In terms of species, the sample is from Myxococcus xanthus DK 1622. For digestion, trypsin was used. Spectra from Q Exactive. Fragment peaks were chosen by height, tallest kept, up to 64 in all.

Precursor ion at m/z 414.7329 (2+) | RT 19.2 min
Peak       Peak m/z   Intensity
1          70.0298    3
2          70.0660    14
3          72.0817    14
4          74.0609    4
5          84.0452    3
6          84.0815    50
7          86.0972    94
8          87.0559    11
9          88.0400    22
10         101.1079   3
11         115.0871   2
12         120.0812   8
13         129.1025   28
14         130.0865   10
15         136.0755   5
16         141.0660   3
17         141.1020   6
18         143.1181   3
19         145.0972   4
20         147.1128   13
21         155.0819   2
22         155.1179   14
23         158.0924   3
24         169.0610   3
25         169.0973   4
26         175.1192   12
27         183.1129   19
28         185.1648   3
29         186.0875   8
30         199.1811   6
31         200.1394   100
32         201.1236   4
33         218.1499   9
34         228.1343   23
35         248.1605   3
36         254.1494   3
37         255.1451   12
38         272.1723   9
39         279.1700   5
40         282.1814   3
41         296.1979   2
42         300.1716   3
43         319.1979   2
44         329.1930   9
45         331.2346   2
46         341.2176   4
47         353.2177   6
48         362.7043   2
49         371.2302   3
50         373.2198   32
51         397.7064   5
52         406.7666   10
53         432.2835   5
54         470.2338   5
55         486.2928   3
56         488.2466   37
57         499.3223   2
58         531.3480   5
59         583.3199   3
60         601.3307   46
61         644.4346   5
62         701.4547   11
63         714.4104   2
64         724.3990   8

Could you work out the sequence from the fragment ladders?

The precursor, m/z 414.7329 with charge state 2+, has neutral mass 827.451 Da.

Stepping through the y ions from the C-terminus, beginning from water plus a proton (19.018):
y1 175.1192: +156.1014 = R
y2 272.1723: +97.0531 = P
y3 373.2198: +101.0475 = T
y4 488.2466: +115.0268 = D
y5 601.3307: +113.0841 = L/I
y6 714.4104: +113.0797 = L/I
Final y -> MH+: 114.05 = N

For the b series, read from the N-terminus and start from a proton (1.007):
b2 228.1343: +227.1270 = a gap that could be A + R, or L/I + N, or Q + V
b3 341.2176: +113.0833 = L/I

It matches NLIDTPR, which is 827.450 Da by calculation. Note that the steps do not separate L from I.

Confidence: near certain
Marked peaks: 70.0660 imm(P), 74.0609 imm(T), 86.0972 imm(L/I), 87.0559 a1, 88.0400 imm(D), 158.0924 y1-NH3, 175.1192 y1, 200.1394 a2, 228.1343 b2, 255.1451 y2-NH3, 272.1723 y2, 341.2176 b3, 373.2198 y3, 470.2338 y4-H2O, 488.2466 y4, 583.3199 y5-H2O, 601.3307 y5, 714.4104 y6
Likely co-fragmented peptide: KGLSLIAK/2 at m/z 415.28, with 147.1128 y1, 218.1499 y2, 331.2346 y3, 499.3223 b5, 531.3480 y5, 644.4346 y6, 701.4547 y7